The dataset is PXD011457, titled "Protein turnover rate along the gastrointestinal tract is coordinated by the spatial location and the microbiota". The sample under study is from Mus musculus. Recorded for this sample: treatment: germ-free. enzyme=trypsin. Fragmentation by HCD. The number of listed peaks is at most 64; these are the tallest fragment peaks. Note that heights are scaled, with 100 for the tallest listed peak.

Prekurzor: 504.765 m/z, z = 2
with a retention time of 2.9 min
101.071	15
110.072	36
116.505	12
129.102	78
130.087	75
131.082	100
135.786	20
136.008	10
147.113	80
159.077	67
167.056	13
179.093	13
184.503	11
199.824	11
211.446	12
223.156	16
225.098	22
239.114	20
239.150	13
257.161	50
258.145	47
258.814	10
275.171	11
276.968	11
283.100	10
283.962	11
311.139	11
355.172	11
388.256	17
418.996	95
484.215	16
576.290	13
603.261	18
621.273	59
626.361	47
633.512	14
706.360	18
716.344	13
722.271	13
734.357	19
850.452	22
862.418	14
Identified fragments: 147.113 y1 +K; 275.171 y2 +Q; 388.256 y3 +I; 626.361 y5 +TH; 850.452 y7 +SH; 159.077 b2 +SA; 484.215 b5 +SHT; 621.273 b6 +H; 311.139 b6++; 734.357 b7 +I; 862.418 b8 +Q; 129.102 y1-H2O; 130.087 y1-NH3; 257.161 y2-H2O; 258.145 y2-NH3; 603.261 b6-H2O; 716.344 b7-H2O; 131.082 a2; 706.360 a7; 225.098 int. SH; 239.114 int. HT; 101.071 immonium Q; 110.072 immonium H
ID: SASHTHIQK
Confidence: confident, 99%
Cleavages seen: 6 of 8
Order taken from the database: S1-A2, S3-H4